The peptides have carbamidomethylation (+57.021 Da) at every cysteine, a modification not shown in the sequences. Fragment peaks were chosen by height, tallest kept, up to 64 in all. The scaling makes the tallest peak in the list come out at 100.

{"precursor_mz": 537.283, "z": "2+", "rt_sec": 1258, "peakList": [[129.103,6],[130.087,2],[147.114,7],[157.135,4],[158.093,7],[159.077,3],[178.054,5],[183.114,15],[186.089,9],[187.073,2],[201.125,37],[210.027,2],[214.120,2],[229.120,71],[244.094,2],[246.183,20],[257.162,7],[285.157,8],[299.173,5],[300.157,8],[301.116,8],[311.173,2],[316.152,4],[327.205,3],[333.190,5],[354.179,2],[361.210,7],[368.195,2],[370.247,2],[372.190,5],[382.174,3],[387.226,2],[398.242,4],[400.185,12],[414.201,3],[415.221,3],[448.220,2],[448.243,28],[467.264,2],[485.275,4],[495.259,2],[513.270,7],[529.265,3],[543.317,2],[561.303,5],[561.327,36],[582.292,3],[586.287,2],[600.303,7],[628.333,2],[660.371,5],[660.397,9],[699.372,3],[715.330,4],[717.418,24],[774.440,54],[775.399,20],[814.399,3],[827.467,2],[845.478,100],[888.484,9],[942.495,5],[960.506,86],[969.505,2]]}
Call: NAIDVIDTGR
ID confidence: 90%
PTMs: none
Explained intensity: 12%
Backbone bonds with an ion: 6 of 9
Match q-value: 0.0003
Precursor neutral mass: 1072.551 Da
Termini: one end was not made by the enzyme
Residues whose order the peaks leave open: N1-A2, T8-R10
Peak assignments: 158.09 a2, 186.09 b2, 299.17 b3, 333.19 y3, 414.20 b4, 448.22 y4, 485.28 a5, 495.26 b5-H2O, 513.27 b5, 561.30 y5, 660.37 y6, 775.40 y7, 888.48 y8, 942.50 y9-NH3

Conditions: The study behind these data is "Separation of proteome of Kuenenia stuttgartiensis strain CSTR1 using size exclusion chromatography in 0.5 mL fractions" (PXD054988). The sample material stems from Candidatus Kuenenia stuttgartensis. Sample details: run type: fraction series; strain: CSTR1; material: cell extract; extract: size exclusion fraction F18 (0.5 mL); fraction: F18. Digest: trypsin. Run on Orbitrap Fusion, fragmented with HCD.